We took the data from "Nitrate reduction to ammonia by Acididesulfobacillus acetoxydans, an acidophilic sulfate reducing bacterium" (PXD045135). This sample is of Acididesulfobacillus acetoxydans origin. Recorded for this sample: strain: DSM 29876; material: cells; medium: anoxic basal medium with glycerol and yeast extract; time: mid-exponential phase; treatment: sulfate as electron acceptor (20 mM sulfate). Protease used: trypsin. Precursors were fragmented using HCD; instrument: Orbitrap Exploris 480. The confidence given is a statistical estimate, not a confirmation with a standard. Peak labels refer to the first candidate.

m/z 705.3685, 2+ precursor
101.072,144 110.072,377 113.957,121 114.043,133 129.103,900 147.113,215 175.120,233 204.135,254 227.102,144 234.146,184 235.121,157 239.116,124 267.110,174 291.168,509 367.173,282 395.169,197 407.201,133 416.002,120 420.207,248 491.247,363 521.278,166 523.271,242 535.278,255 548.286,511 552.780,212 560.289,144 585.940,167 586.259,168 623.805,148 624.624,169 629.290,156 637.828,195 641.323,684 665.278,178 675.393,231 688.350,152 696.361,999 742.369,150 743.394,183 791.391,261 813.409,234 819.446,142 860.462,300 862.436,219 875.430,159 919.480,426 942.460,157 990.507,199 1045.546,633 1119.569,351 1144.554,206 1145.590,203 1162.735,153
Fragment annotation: 147.113 [y1], 234.146 [y2], 291.168 [y3], 420.207 [y4], 491.247 [y5], 862.436 [y8], 548.286 [b4], 791.391 [b6], 919.480 [b7], 990.507 [b8], 1119.569 [b9], 560.289 [b9++], 129.103 [y1-H2O], 623.805 [b11-NH3++], 696.361 [parent-H2O++]
Interpretation: LRYDGWKAEGSK
Confidence in the match: 0.99
Modified residues: none
Chemical formula: C63H96N18O19
Calculated mass: 1408.7099 Da
Intensity explained: 41%
From protein: Trimethylamine methyltransferase MttB (DEACI_1266, A0A8S0VWA2)
Organism: Acididesulfobacillus acetoxydans
Measured neutral mass: 1408.722 Da
Residues whose order the peaks leave open: L1-D4, G5-W6